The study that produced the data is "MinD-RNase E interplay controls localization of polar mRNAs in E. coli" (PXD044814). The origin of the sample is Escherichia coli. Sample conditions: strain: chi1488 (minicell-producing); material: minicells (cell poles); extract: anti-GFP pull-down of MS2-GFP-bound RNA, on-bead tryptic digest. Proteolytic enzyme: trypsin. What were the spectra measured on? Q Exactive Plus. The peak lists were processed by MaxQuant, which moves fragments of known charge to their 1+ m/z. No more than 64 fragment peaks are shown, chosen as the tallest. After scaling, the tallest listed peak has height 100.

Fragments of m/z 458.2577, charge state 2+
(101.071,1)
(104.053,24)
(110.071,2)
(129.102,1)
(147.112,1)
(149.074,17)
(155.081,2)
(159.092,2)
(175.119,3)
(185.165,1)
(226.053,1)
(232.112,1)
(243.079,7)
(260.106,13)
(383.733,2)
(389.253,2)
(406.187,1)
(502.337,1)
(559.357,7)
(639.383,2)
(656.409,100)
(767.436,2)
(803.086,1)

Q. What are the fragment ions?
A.
175.119: y1+
389.253: y3+
502.337: y4+
559.357: y5+
656.409: y6+
260.106: b2+
639.383: y6-NH3+
767.436: y7-NH3+
383.733: y7-H2O++
243.079: b2-NH3+
232.112: a2+
155.081: internal PG
101.071: Q immonium
104.053: M immonium

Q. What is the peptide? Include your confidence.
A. MQPGITLR (99%)

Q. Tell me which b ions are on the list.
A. b2.

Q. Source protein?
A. Aconitate hydratase B (acnB, P36683), residues 540 to 547.

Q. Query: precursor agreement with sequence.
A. Error in ppm: +0.1 (calculated m/z 458.2577).

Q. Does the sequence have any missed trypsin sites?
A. No site was missed.